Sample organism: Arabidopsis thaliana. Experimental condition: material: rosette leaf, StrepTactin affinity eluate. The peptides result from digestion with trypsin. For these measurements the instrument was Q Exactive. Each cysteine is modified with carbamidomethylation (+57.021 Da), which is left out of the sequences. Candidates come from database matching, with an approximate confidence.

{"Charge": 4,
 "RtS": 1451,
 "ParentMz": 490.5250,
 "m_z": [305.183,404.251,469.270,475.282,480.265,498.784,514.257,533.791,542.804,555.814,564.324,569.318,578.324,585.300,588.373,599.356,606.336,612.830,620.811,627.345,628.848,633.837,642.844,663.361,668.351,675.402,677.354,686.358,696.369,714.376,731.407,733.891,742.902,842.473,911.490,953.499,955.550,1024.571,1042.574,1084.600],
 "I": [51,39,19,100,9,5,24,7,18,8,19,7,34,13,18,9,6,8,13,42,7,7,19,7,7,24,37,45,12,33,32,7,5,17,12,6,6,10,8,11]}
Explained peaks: {"305.183": "y3", "404.251": "y4", "475.282": "y5", "514.257": "b4", "533.791": "b9-H2O 2+", "542.804": "b9 2+", "569.318": "b10-H2O 2+", "578.324": "b10 2+", "588.373": "y6", "627.345": "b5", "633.837": "b11-H2O 2+", "642.844": "b11 2+", "675.402": "y7", "677.354": "b12-H2O 2+", "686.358": "b12 2+", "696.369": "b6-H2O", "714.376": "b6", "733.891": "b13-H2O 2+", "742.902": "b13 2+", "842.473": "b7", "955.550": "b8", "1084.600": "b9"}
Interpretation: LRDEISKLEAESLAVSAK (confidence 99%)
PTMs: none
Monoisotopic mass: 1958.0684 Da
Precursor error: +1.3 ppm
Bonds covered: 12 of 17
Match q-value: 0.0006
Neutral mass: 1958.071 Da